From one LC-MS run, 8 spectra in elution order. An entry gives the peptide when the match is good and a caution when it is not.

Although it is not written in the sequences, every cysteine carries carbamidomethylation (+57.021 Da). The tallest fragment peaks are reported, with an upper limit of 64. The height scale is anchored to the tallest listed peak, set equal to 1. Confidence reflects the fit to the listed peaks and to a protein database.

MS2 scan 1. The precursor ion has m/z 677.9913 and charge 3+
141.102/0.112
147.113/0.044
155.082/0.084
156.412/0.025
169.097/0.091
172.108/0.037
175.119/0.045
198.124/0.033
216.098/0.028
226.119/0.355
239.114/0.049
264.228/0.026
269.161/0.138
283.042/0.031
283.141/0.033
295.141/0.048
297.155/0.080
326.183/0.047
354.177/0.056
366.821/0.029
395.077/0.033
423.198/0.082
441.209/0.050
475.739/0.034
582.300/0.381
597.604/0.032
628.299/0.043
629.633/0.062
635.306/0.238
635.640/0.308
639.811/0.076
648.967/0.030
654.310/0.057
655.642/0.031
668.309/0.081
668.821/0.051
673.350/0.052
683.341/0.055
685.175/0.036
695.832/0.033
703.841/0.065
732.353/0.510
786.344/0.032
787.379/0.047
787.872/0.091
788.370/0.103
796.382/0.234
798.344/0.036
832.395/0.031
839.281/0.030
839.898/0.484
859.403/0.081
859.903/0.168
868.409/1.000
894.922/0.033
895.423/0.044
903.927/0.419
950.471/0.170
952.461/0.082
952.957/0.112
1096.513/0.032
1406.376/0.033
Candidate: AGPAGSQGQDGRP(+15.99)GPP(+15.99)GPSGPR (moderate, 65%)
Peak identities: 175.119 [y1], 683.341 [y7], 950.471 [y10], 475.739 [y10(2+)], 582.300 [y12(2+)], 639.811 [y13(2+)], 703.841 [y14(2+)], 732.353 [y15(2+)], 796.382 [y16(2+)], 839.898 [y17(2+)], 868.409 [y18(2+)], 903.927 [y19(2+)], 952.461 [y20(2+)], 635.306 [y20(3+)], 654.310 [y21(3+)], 226.119 [b3], 297.155 [b4], 354.177 [b5], 441.209 [b6], 787.379 [y16-18(2+)], 787.872 [y16-17(2+)], 859.403 [y18-18(2+)], 859.903 [y18-17(2+)], 894.922 [y19-18(2+)], 895.423 [y19-17(2+)], 423.198 [b6-18], 198.124 [a3], 269.161 [a4], 326.183 [a5], 141.102 [PA-28 internal], 155.082 [GP internal], 169.097 [PA internal], 216.098 [SQ internal], 283.141 [GPAG internal], 635.640 [y20(3+)+i], 788.370 [y16-17(2+)+i], 952.957 [y20(2+)+i]

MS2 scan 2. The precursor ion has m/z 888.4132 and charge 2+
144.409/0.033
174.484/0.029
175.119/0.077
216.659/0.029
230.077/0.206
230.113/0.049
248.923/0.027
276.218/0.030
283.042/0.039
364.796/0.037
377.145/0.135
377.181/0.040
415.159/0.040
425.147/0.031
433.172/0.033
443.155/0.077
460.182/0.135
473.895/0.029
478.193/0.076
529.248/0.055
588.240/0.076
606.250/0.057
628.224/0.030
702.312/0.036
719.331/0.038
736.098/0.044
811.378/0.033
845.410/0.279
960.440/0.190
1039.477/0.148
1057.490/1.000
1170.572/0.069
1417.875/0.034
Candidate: DNFTQIPN(+0.98)GVNGVEDR (very high, 98%)
Peak identities: 175.119 [y1], 845.410 [y8], 960.440 [y9], 1057.490 [y10], 529.248 [y10(2+)], 1170.572 [y11], 230.077 [b2], 377.145 [b3], 478.193 [b4], 606.250 [b5], 719.331 [b6], 1039.477 [y10-18], 460.182 [b4-18], 588.240 [b5-18], 702.312 [b6-17], 230.113 [TQ internal], 377.181 [FTQ internal]

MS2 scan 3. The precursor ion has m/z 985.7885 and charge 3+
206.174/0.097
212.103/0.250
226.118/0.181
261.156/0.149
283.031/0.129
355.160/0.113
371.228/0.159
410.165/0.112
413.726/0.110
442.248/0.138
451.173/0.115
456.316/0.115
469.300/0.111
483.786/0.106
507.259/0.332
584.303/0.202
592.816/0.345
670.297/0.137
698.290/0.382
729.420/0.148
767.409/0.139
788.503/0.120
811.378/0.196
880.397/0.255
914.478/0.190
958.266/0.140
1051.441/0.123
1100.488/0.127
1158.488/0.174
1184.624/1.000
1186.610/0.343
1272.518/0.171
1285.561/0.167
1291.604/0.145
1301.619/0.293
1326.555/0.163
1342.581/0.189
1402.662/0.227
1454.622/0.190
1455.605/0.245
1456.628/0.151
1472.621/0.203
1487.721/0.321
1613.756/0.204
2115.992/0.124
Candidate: HTCEGILSMANAGPNTN(+0.98)GSQFFICTVK (moderate, 80%)
Peak identities: 507.259 [y4], 767.409 [y6], 914.478 [y7], 1301.619 [y11], 1402.662 [y12], 1613.756 [y14], 698.290 [b6], 811.378 [b7], 1100.488 [b10], 1285.561 [b12], 1342.581 [b13], 880.397 [b8-18], 670.297 [a6], 226.118 [AGP internal], 371.228 [GILS internal]

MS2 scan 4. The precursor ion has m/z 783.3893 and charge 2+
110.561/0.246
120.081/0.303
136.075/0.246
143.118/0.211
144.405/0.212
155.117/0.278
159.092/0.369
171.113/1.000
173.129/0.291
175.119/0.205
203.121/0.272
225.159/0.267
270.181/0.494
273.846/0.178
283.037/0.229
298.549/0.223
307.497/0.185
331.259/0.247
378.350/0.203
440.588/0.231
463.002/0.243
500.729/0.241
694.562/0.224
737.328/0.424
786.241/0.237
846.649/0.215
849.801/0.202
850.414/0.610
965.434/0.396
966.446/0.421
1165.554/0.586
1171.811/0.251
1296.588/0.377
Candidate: VAVMSLDLGSEWMK (high, 90%)
Peak identities: 737.328 [y6], 850.414 [y7], 965.434 [y8], 1165.554 [y10], 1296.588 [y11], 171.113 [b2], 270.181 [b3], 143.118 [a2], 159.092 [W immonium], 966.446 [y8+i]

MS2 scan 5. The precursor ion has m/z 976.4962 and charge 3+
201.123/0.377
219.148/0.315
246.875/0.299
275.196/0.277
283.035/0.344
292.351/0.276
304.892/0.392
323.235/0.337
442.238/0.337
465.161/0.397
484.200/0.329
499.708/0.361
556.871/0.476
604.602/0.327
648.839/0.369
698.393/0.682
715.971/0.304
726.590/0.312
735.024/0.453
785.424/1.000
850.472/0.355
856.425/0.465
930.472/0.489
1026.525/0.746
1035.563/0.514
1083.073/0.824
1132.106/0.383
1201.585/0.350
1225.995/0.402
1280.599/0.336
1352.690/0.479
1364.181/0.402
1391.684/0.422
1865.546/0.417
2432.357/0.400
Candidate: SINDAYVLLN(+0.98)LGDSVTTDHISPAGNIAR (low, 40%) or SIN(+0.98)DAYVLLNLGDSVTTDHISPAGNIAR (very low, 10%)
The doubt is over which residue is modified.
Peak identities (first sequence): 698.393 [y7], 785.424 [y8], 1035.563 [y10], 1352.690 [y13], 1026.525 [y20(2+)], 1364.181 [y26(2+)], 201.123 [b2], 484.200 [b5-17]

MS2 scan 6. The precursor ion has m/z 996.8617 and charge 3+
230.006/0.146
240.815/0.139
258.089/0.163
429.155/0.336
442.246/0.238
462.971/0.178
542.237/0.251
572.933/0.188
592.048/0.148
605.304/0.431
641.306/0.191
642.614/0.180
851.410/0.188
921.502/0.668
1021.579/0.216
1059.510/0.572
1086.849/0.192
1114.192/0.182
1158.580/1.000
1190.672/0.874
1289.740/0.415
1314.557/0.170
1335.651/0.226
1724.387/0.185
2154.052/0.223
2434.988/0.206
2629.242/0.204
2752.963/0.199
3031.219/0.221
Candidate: GRYVEPIEDVPCGNIVGLVGVDQYLVK (low, 60%)
Peak identities: 921.502 [y8], 1190.672 [y11], 1289.740 [y12], 605.304 [b5], 1059.510 [b9], 1158.580 [b10], 258.089 [PC internal], 429.155 [PCGN internal], 542.237 [PCGNI internal], 641.306 [PCGNIV internal]

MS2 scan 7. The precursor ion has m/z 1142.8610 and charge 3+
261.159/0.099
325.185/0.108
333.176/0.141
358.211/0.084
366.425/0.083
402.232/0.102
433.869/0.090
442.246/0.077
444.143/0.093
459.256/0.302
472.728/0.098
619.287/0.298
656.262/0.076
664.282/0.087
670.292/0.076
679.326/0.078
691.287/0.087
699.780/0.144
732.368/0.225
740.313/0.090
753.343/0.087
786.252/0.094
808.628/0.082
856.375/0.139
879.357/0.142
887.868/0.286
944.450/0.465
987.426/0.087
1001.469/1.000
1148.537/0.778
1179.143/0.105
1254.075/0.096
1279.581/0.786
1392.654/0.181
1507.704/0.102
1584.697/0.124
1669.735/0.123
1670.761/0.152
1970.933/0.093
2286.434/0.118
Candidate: LFPSGLNQEEM(+15.99)HGDSVYNIMFGPDICGPGTK (high, 85%)
Peak identities: 402.232 [y4], 459.256 [y5], 619.287 [y6], 732.368 [y7], 944.450 [y9], 472.728 [y9(2+)], 1001.469 [y10], 1148.537 [y11], 1279.581 [y12], 1392.654 [y13], 261.159 [b2], 358.211 [b3]

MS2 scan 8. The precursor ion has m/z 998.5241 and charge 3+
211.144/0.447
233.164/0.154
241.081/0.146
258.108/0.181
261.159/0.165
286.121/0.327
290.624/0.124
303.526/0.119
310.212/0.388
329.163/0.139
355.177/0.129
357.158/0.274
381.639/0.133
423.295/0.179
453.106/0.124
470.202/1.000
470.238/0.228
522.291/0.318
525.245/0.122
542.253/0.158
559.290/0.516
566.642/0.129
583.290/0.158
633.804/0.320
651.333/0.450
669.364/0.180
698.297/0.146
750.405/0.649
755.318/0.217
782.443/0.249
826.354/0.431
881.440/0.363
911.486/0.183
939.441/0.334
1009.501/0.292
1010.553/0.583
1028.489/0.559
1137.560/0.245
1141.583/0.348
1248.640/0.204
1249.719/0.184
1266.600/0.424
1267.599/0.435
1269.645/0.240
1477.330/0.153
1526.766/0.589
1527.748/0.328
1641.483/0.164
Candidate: FLPPDVLEVMQQEP(+15.99)IVLPAWDPMGALA selected as M+1 (moderate, 70%)
Peak identities: 559.290 [y6], 1028.489 [y10], 261.159 [b2], 669.364 [b6], 782.443 [b7], 911.486 [b8], 1010.553 [b9], 1141.583 [b10], 1269.645 [b11], 1526.766 [b13], 233.164 [a2], 286.121 [PMG internal], 310.212 [VLP internal], 355.177 [PAW internal], 357.158 [PMGA internal], 423.295 [IVLP internal], 470.202 [PAWD internal], 522.291 [PPDVL internal], 651.333 [PPDVLE internal], 698.297 [PAWDPM internal]

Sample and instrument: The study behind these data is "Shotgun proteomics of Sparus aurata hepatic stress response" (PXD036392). Taxon: Sparus aurata. Experimental condition: material: liver; trial: net handling; time: 45 days. Proteolytic enzyme: trypsin. Recorded on Q Exactive.